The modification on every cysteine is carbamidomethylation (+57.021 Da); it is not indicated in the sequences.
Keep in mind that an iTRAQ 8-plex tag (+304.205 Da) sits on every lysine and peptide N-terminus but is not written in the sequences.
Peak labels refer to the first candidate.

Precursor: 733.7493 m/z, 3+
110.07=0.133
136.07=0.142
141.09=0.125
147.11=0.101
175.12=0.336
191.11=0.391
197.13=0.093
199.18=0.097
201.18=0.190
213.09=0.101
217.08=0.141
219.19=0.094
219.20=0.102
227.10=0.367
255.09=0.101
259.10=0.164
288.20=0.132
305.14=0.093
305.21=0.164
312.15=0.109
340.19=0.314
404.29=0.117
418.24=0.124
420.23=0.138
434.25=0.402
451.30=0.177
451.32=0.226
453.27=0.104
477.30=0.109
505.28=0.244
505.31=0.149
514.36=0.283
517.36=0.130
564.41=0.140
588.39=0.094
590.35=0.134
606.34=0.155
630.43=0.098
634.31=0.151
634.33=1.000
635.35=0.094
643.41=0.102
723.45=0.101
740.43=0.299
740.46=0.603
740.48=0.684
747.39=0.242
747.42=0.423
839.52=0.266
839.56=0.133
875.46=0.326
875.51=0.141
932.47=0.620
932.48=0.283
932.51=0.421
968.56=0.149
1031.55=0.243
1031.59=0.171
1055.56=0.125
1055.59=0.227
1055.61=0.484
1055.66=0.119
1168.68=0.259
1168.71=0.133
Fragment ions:
175.12,y1 +R
288.20,y2 +L
514.36,y4 +II
643.41,y5 +E
740.46,y6 +P
839.52,y7 +V
968.56,y8 +E
1055.61,y9 +S
1168.71,y10 +I
434.25,b1 +E
634.33,b3 +AE
747.42,b4 +I
875.46,b5 +Q
932.51,b6 +G
1031.55,b7 +V
723.45,y6-17
477.30,a2
606.34,a3
197.13,int. VP
217.08,int. SE
227.10,int. PE
340.19,int. PEI
453.27,int. PEII
305.21,cleaved tag
ID: EAEIQGVISEVPEIILR [99%]
Mods: only the fixed ones
Elemental formula: C91[13C]7H167N24[15N]O31
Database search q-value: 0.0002
Precursor neutral mass: 2198.226 Da

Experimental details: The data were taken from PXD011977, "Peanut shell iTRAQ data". The sample was taken from Arachis hypogaea. Conditions of this sample: run type: fraction series; material: shell; extract: high-pH reversed-phase peptide fraction; itraq channels: mixed treatment conditions. Enzymatic digestion was performed using trypsin. Measured on TripleTOF 5600.